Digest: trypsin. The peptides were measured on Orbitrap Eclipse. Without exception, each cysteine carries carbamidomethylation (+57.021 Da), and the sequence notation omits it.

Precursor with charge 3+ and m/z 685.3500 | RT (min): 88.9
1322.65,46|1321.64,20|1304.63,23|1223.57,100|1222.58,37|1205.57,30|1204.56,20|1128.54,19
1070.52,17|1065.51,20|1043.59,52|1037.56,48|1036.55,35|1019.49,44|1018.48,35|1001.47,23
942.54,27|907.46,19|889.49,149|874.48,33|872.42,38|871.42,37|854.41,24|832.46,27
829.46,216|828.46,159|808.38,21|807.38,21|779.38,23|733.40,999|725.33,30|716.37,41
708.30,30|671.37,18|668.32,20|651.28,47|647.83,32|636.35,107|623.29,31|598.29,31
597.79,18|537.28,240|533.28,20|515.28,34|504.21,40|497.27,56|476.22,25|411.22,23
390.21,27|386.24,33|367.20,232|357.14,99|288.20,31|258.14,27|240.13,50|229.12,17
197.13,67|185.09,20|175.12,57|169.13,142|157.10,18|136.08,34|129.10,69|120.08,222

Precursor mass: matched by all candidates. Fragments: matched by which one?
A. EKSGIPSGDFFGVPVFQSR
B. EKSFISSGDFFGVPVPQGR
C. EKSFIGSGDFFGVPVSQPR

A.

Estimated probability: 99%
What each peak is: [(733.40, "y6+"), (537.28, "y4+"), (367.20, "y6++"), (120.08, "Imm-F"), (889.49, "y8+"), (169.13, "int(VP-CO)"), (636.35, "y5+"), (357.14, "int(PSGD)"), (129.10, "int(GV-CO)"), (197.13, "int(VP)"), (175.12, "y1+"), (497.27, "b5-H2O+"), (240.13, "b2-H2O+"), (651.28, "int(PSGDFF)"), (1019.49, "b10+ M+1"), (716.37, "y6-NH3+"), (504.21, "int(PSGDF)"), (872.42, "b9+ M+1"), (1222.58, "b12+"), (871.42, "b9+"), (1018.48, "b10+"), (1036.55, "y9+"), (515.28, "b5+"), (386.24, "int(KSGI)"), (390.21, "y3+"), (832.46, "y7+"), (258.14, "b2+"), (1304.63, "b13-NH3+"), (1204.56, "b12-H2O+"), (1321.64, "b13+"), (185.09, "int(PS)"), (157.10, "int(GV)")]